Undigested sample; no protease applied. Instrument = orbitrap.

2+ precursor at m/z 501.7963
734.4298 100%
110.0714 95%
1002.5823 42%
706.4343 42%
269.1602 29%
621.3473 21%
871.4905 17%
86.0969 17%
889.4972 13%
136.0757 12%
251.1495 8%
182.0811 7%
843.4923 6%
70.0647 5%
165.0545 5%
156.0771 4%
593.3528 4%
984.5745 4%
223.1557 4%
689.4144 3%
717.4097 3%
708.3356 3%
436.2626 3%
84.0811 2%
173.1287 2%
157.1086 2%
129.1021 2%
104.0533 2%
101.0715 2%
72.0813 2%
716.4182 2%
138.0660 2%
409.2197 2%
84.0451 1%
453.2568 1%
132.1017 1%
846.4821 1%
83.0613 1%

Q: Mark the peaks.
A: 132.1017 -> y1; 269.1602 -> y2; 846.4821 -> y8; 453.2568 -> b4; 621.3473 -> b6; 734.4298 -> b7; 871.4905 -> b8; 251.1495 -> y2-H2O; 716.4182 -> b7-H2O; 717.4097 -> b7-NH3; 593.3528 -> a6; 706.4343 -> a7; 843.4923 -> a8; 1002.5823 -> precursor; 70.0647 -> imm P; 84.0451 -> imm Q-NH3; 86.0969 -> imm L/I; 101.0715 -> imm Q; 110.0714 -> imm H

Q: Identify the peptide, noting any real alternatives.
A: RPQAPALHL
Probability correct: 99%

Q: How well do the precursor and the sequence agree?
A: Using the theoretical m/z of 501.7958, one obtains an error of +1.0 ppm.

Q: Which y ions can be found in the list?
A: y1, y2 and y8.

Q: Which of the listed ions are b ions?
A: b4, b6, b7 and b8.

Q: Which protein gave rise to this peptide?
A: Growth/differentiation factor 15 (GDF15, Q99988), residues 149 to 157.